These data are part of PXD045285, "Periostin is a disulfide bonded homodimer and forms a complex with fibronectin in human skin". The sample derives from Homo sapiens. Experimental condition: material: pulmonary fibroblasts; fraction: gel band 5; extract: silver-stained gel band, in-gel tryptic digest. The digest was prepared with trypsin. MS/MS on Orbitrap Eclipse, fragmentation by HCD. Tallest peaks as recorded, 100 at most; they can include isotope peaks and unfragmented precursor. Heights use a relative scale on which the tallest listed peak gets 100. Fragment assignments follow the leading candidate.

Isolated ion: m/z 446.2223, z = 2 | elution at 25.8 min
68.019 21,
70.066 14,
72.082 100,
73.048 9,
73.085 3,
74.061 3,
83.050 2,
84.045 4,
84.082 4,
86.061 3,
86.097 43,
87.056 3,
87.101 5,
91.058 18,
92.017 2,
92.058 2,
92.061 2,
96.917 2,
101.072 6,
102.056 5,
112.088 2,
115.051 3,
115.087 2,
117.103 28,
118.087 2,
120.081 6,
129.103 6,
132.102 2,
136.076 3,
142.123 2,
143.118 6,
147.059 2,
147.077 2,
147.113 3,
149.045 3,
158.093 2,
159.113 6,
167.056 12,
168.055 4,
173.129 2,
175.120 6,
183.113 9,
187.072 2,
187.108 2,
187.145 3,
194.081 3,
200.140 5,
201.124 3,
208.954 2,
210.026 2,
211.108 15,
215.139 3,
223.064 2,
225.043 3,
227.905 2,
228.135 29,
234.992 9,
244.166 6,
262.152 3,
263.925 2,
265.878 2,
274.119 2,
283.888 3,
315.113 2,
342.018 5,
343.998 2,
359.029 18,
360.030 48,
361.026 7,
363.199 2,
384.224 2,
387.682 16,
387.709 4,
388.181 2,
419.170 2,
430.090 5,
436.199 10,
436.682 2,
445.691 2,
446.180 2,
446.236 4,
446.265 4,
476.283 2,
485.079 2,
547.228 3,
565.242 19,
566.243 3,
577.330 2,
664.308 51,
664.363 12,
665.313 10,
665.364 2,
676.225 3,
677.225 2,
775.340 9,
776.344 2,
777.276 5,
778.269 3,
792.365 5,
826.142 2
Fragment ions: 175.12 y1; 262.15 y2; 436.20 y3; 565.24 y4; 664.31 y5; 792.37 y6; 228.14 b2; 158.09 y1-NH3; 419.17 y3-NH3; 547.23 y4-H2O; 274.12 y4-H2O^2; 775.34 y6-NH3; 387.68 y6-H2O^2; 211.11 b2-NH3; 200.14 a2; 72.08 immonium V; 84.05 immonium E-H2O; 101.07 immonium Q; 102.06 immonium E; 112.09 immonium R-NH3; 73.09 immonium V+i; 388.18 y6-H2O^2+i; 566.24 y4+i; 665.31 y5+i; 776.34 y6-NH3+i
Peptide call: VQVEC(+71.04)SR 0.90
PTMs: propionamide on C5; Formula: C35H62N12O13S; Calculated mass: 890.4280 Da; Mass error: +2.3 ppm; Cleavages seen: 6 of 6; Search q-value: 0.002; Order not fixed by the main ion series: none